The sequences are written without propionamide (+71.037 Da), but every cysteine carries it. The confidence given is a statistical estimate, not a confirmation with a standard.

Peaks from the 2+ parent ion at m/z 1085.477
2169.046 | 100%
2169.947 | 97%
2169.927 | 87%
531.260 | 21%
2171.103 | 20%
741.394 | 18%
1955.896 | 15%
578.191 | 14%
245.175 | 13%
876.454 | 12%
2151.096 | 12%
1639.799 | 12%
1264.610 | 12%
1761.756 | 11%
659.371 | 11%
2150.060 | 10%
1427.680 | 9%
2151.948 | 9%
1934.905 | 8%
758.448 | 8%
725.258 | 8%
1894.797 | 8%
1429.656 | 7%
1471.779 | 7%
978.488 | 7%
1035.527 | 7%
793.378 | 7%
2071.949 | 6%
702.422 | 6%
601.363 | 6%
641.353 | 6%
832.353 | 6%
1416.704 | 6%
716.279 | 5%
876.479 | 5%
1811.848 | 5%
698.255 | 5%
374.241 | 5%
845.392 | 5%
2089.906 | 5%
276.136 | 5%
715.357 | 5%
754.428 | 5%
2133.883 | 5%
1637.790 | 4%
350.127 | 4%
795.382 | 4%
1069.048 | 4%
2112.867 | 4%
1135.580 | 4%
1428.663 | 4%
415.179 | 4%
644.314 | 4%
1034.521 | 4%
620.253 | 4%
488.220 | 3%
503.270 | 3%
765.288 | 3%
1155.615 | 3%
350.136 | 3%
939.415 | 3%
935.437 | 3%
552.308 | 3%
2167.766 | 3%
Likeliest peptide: EYGMDFYETSACTNLNIK (0.90)
Bonds covered: 11 of 17
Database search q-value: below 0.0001
Protein: Ras-related protein Rab-15 (RAB15, P59190)
Precursor neutral mass: 2168.939 Da
Residues the ladder does not order: E1-Y2, D5-F6, S10-A11, N14-L15, N16-K18
Fragment matches: 350.14 b3; 374.24 y3; 578.19 b5-H2O; 601.36 y5; 702.42 y6; 725.26 b6-H2O; 845.39 y14(2+); 876.45 y7; 939.42 y16(2+); 1034.52 y9; 1135.58 y10; 1264.61 y11; 1427.68 y12; 2169.95 parent

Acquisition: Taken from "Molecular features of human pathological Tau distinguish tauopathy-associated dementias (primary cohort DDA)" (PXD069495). The sample is from Homo sapiens. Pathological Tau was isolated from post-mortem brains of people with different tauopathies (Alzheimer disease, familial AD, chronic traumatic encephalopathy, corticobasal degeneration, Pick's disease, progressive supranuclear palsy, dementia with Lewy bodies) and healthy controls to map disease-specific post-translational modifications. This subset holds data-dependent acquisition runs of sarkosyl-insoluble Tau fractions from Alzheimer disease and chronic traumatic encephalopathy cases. The sample: material: cerebral cortex; clinical group: Alzheimer disease; extract: sarkosyl-insoluble fraction. The protein sample was treated with trypsin for digestion. MS instrument: timsTOF Pro.